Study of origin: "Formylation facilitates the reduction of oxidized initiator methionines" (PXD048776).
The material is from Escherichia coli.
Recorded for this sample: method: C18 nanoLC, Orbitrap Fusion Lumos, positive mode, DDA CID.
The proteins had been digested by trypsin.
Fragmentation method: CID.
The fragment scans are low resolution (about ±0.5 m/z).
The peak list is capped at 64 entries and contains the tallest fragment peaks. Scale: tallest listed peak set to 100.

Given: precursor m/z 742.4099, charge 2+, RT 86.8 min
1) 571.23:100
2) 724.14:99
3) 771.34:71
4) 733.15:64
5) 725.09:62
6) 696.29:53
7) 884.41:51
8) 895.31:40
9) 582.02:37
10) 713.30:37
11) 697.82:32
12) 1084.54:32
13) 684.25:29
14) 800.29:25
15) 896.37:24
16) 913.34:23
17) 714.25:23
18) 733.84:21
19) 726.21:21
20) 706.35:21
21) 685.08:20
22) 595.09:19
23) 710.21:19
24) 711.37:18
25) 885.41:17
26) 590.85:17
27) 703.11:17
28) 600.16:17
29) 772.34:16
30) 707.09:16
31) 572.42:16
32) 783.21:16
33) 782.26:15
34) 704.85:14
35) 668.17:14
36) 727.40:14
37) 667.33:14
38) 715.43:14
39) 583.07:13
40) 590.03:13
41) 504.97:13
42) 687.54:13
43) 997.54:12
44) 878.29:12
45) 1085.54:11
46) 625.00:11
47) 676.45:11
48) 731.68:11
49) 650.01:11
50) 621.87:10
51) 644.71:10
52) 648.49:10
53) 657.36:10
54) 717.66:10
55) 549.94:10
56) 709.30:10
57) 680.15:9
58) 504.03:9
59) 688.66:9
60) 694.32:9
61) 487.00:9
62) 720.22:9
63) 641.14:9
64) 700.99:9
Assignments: 571.23 [y5] | 684.25 [y6 +L] | 771.34 [y7 +S] | 884.41 [y8 +L] | 997.54 [y9 +L] | 1084.54 [y10 +S] | 487.00 [b5] | 600.16 [b6 +L] | 713.30 [b7 +L] | 800.29 [b8 +S] | 913.34 [b9 +L] | 667.33 [y6-NH3] | 696.29 [b7-NH3] | 733.15 [prec-H2O²⁺] | 572.42 [y5 13C] | 772.34 [y7 13C] | 885.41 [y8 13C] | 1085.54 [y10 13C]
Interpretation: DGNISLLSLPVAER, probability 99%
Theoretical neutral mass: 1482.8042 Da | Error: +0.7 ppm | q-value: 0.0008 | Protein match: DNA mismatch repair protein MutL (mutL, P23367) | Location: 452-465 | Taxon: Escherichia coli | Observed mass: 1482.805 Da | Order not shown by the fragments: D1-I4, P10-R14